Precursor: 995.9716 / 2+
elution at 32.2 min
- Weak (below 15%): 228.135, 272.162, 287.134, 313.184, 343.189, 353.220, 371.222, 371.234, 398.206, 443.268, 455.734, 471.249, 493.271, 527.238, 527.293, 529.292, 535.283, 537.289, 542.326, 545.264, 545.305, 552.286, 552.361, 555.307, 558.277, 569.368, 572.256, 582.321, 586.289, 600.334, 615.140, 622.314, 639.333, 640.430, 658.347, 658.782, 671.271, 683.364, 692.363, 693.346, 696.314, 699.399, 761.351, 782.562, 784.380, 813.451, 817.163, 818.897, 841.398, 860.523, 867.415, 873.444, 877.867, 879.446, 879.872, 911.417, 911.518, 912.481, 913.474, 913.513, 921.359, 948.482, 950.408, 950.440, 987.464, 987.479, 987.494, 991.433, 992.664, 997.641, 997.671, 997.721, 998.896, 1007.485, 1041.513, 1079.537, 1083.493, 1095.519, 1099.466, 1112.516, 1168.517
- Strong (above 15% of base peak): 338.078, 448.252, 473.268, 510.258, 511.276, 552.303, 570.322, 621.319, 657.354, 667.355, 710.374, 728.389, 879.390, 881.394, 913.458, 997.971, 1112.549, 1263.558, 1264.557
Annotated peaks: y4 448.252; y5 535.283; y8 879.390; y9 950.440; y12 1263.558; y17++ 867.415; b4 371.222; b6 570.322; b7 657.354; b8 728.389; b10 912.481; b11 1041.513; b12 1112.549; b4-H2O 353.220; b6-H2O 552.303; b7-H2O 639.333; b8-H2O 710.374; b12-NH3 1095.519; a6 542.326; precursor-NH3++ 987.464; internal AQS 287.134; internal IAQ 313.184; y12 isotope 1264.557
Best hit: VASIAQSAPSEAPSC[+57.0215]SPFGK
ID confidence: almost certain, 99%
Elemental formula: C85H135N23O30S | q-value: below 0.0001 | Observed mass: 1989.929 Da | Order not fixed by the main ion series: V1-S3, A5-Q6, P9-S10, P13-C15, P17-K20

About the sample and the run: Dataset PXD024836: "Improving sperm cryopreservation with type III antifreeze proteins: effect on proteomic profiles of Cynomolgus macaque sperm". Washed sperm were sonicated in lysis buffer, and protein was quantified by BCA and digested with trypsin. Peptides were separated on a 25 cm C18 column with a nanoElute UHPLC and analysed label-free on a timsTOF Pro in PASEF mode. The sample: organism: Macaca fascicularis; material: sperm. Digested with trypsin. Acquisition was done on timsTOF Pro.